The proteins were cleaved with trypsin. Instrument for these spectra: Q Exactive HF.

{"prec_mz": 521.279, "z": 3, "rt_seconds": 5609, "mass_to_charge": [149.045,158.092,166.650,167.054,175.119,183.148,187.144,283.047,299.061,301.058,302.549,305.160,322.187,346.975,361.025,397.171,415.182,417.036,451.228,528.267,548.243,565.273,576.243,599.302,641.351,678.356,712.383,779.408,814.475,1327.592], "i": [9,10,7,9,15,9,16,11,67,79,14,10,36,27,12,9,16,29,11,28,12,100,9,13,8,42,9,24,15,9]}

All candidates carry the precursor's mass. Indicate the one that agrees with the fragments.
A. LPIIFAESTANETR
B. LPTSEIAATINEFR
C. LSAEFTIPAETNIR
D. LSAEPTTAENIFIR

B

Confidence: confident
Peak labels: 175.12 y1; 322.19 y2; 451.23 y3; 565.27 y4; 678.36 y5; 779.41 y6; 528.27 b5; 641.35 b6; 712.38 b7; 158.09 y1-NH3; 305.16 y2-NH3; 548.24 y4-NH3; 183.15 a2; 415.18 internal PTSE; 599.30 internal PTSEIA